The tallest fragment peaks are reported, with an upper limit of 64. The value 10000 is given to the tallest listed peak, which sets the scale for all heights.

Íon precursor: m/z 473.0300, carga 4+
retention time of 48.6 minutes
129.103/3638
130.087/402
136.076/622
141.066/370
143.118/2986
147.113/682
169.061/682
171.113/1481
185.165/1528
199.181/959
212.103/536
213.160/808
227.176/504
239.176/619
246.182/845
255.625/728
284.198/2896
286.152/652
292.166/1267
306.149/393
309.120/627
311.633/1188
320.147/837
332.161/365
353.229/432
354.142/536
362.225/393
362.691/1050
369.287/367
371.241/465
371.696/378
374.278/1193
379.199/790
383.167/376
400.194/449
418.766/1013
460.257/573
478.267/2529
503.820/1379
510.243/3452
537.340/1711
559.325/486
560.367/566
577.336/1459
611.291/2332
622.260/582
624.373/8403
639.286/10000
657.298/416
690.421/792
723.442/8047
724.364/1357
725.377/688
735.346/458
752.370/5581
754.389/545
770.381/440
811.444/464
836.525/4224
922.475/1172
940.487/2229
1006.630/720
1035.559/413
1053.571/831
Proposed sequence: EGANREILGIIVSYKVK - 0.99
Monoisotopic mass: 1888.0782 Da | Matched intensity: 82% | Bond coverage: 11 of 16 | Protein's organism: Homo sapiens
Assignments: 129.10 (y(1)-H2O) | 130.09 (y(1)-NH3) | 136.08 (imm(Y)) | 143.12 (internal LG-CO) | 147.11 (y(1)) | 169.06 (b(2)-H2O) | 171.11 (internal LG) | 185.17 (internal IV-CO) | 199.18 (internal IL-CO) | 213.16 (internal IV) | 227.18 (internal IL) | 246.18 (y(2)) | 255.63 (b(5)-H2O++) | 284.20 (internal ILG) | 286.15 (internal RE) | 292.17 (internal YK) | 320.15 (b(6)-H2O++) | 354.14 (b(4)-H2O) | 362.23 (y(6)++) | 374.28 (y(3)) | 379.20 (internal SYK) | 400.19 (internal NRE) | 418.77 (y(7)++) | 478.27 (internal VSYK) | 503.82 (y(9)++) | 510.24 (b(5)-H2O) | 537.34 (y(4)) | 560.37 (y(10)++) | 624.37 (y(5)) | 639.29 (b(6)-H2O) | 657.30 (b(6)) | 723.44 (y(6)) | 752.37 (b(7)-H2O) | 770.38 (b(7)) | 836.53 (y(7)) | 922.48 (b(9)-H2O) | 940.49 (b(9)) | 1006.63 (y(9)) | 1035.56 (b(10)-H2O) | 1053.57 (b(10))

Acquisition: In terms of species, the sample is from Homo sapiens. Proteins were cut into peptides with trypsin. Acquired with HCD fragmentation.